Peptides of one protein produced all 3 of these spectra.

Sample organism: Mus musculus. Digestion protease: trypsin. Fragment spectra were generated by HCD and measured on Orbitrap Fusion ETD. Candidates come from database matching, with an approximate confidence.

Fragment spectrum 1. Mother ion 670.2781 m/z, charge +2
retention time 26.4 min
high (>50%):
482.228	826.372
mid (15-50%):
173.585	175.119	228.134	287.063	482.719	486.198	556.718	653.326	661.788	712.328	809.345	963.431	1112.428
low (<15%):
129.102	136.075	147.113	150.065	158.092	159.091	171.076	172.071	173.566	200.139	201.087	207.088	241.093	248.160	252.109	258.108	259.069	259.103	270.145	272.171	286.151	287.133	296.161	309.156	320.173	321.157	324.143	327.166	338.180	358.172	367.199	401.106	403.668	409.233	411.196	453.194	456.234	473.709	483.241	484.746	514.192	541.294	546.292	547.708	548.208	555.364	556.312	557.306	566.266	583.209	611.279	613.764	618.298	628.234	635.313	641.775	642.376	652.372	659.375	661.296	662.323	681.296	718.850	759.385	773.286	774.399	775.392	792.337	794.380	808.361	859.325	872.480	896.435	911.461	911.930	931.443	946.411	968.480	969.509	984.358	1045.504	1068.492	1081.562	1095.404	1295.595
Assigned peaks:
y1 175.119
y2 338.180
y5 611.279
y6 712.328
y7 826.372
y8 963.431
y9 1112.428
y9 2+ 556.718
y11 2+ 641.775
b3 228.134
b5 514.192
b6 628.234
y1-NH3 158.092
y2-H2O 320.173
y2-NH3 321.157
y7-H2O 808.361
y7-NH3 809.345
y8-NH3 946.411
y8-NH3 2+ 473.709
y9-NH3 1095.404
y9-H2O 2+ 547.708
y9-NH3 2+ 548.208
a3 200.139
a5 486.198
int HN 252.109
int C[Methylthio]H-CO 259.069
int C[Methylthio]H 287.063
int C[Methylthio]HN 401.106
Y immonium 136.075
Candidate: GGIC[Methylthio]HNTEGSYR
Estimated confidence: high
Other possibilities: none

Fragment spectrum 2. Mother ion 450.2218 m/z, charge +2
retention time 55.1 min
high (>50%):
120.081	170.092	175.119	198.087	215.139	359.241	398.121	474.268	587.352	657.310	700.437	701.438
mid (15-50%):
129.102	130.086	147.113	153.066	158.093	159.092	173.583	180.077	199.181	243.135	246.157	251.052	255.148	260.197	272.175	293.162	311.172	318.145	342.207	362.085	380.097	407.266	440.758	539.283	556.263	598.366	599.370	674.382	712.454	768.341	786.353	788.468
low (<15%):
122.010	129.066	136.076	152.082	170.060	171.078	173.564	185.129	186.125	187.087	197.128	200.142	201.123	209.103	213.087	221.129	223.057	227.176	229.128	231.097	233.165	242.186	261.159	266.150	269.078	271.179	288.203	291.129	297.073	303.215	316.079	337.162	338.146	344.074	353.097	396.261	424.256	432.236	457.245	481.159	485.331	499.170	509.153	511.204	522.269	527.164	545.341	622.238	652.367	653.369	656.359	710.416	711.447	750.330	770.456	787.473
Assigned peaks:
y1 147.113
y2 260.197
y3 407.266
y4 556.263
y5 657.310
y6 786.353
b2 243.135
y1-H2O 129.102
y1-NH3 130.086
y2-H2O 242.186
y6-H2O 768.341
b5-H2O 622.238
a2 215.139
int ETC[Methylthio]-H2O 362.085
int ETC[Methylthio] 380.097
int TC[Methylthio]F 398.121
int TC[Methylthio]FL 511.204
int ETC[Methylthio]F 527.164
F immonium 120.081
Candidate: LETC[Methylthio]FLK
Estimated confidence: high
Other possibilities: none

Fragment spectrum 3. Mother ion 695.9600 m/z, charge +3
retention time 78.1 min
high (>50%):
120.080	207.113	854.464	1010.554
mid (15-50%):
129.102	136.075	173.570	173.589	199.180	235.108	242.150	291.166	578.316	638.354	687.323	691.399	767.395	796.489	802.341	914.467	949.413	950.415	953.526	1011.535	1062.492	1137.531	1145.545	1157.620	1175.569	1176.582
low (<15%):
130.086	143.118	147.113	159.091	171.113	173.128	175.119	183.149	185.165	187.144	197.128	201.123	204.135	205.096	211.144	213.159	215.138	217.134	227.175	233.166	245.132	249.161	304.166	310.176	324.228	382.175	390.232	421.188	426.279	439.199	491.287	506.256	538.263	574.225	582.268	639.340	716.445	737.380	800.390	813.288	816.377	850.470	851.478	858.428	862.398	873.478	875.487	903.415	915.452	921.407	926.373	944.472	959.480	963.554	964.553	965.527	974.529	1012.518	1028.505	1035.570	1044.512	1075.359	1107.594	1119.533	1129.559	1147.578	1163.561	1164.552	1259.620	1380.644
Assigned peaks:
y1 147.113
y2 310.176
y5 2+ 291.166
y6 638.354
y7 767.395
y8 914.467
y9 1011.535
y9 2+ 506.256
b7 813.288
b8 926.373
b9 1075.359
y1-H2O 129.102
y1-NH3 130.086
F immonium 120.080
Y immonium 136.075
W immonium 159.091
Candidate: GWGPHC[Methylthio]EIC[Methylthio]PFEGTVAYK
Estimated confidence: high
Other possibilities: none

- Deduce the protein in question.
  Fibrillin-1 (Fbn1, Q61554).